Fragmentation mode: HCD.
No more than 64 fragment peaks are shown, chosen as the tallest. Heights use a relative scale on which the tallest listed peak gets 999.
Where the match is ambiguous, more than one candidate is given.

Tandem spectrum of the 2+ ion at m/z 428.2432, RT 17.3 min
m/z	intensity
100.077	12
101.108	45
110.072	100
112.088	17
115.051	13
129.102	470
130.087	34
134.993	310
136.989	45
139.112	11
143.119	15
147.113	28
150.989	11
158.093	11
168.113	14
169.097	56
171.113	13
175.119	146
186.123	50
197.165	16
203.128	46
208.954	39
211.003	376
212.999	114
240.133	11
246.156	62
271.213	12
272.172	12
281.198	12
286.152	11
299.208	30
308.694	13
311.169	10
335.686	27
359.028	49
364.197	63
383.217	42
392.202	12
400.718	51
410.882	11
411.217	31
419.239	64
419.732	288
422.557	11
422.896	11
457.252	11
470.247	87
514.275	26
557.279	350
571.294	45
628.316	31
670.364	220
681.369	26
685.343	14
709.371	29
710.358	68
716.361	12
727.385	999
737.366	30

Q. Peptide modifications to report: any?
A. No, nothing to report.

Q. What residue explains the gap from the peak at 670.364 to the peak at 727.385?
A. That is a gap of 57.021, so it matches glycine (G) (residue mass 57.021).

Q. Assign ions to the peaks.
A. y1 +R (175.119), y2 +A (246.156), y3 +H (383.217), y4 +S (470.247), y5 +S (557.279), y6 +L (670.364), y6 2+ (335.686), y7 +G (727.385), y7 2+ (364.197), b2 +KG (186.123), b3 +L (299.208), b7 (681.369), y1-NH3 (158.093), y7-H2O (709.371), y7-NH3 (710.358), b2-H2O (168.113), b2-NH3 (169.097), b3-H2O (281.198), a1 (101.108), a3 (271.213), precursor-H2O 2+ (419.239), precursor-NH3 2+ (419.732), internal GL-CO (143.119), internal GL (171.113), imm(H) (110.072), imm(R-NH3) (112.088)

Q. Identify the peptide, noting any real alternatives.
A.
  KGLSSHAR 99%